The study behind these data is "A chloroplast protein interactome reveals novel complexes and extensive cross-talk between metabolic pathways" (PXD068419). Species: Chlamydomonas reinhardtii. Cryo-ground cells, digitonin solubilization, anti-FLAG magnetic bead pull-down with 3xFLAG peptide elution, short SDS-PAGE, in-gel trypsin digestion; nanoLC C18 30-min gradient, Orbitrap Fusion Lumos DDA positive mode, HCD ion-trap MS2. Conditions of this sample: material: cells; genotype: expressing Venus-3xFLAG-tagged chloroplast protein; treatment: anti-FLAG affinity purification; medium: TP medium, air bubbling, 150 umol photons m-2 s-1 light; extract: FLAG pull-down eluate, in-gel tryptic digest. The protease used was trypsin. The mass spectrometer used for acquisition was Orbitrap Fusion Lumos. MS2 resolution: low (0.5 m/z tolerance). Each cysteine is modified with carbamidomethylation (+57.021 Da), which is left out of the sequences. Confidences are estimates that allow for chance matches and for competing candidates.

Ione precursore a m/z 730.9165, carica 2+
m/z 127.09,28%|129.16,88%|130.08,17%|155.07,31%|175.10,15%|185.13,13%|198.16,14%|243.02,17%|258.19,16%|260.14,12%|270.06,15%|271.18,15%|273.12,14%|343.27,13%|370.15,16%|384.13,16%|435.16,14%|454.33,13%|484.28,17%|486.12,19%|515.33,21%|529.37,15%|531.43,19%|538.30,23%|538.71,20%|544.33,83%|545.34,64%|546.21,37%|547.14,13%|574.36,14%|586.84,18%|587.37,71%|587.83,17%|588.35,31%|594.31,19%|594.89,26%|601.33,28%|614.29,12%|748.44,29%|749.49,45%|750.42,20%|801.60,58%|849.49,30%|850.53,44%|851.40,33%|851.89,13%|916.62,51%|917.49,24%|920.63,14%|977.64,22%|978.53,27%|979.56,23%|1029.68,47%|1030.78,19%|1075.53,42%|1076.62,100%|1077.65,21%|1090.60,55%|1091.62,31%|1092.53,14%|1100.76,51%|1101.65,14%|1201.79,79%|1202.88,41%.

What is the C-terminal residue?
R = arginine.

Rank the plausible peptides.
MKTAIDNVKLTAR (confidence 99%)

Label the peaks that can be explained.
1201.79  y11
801.60  y7
916.62  y8
1100.76  y10
1029.68  y9
1202.88  y11 M+1
917.49  y8 M+1
515.33  y9^2
1030.78  y9 M+1
175.10  y1
1101.65  y10 M+1
343.27  b3-H2O
260.14  b2

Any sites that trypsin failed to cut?
2, after K2 and K9.